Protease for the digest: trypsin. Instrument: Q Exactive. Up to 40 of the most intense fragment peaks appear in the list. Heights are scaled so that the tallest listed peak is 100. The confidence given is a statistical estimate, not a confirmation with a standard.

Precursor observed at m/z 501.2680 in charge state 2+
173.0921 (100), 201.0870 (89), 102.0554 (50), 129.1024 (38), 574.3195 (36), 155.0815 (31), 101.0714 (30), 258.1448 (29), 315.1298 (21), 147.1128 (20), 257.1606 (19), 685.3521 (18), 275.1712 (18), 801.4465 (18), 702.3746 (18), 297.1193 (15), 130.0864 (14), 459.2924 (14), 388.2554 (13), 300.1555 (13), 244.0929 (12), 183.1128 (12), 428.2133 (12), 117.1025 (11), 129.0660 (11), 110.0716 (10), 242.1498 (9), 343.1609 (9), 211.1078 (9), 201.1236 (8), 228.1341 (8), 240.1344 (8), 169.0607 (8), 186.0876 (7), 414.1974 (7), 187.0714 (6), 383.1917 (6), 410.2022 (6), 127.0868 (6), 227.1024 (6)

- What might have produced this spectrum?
  AEVQDALQK
ID confidence: 99%

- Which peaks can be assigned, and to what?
  173.0921: a2, 201.0870: b2, 102.0554: imm. E, 129.1024: y1-H2O, 574.3195: y5, 101.0714: imm. Q, 258.1448: y2-NH3, 315.1298: int QDA, 147.1128: y1, 257.1606: y2-H2O, 685.3521: y6-NH3, 275.1712: y2, 801.4465: y7, 702.3746: y6, 130.0864: y1-NH3, 459.2924: y4, 388.2554: y3, 300.1555: b3, 244.0929: int QD, 428.2133: b4, 242.1498: int LQ, 343.1609: int VQD, 228.1341: int VQ, 414.1974: int VQDA, 187.0714: int DA, 410.2022: b4-H2O

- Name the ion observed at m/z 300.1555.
  For m/z 300.1555, the assignment is b3: the first 3 residues (AEV), charge 1+.

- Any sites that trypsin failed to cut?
  Missed cleavages: none.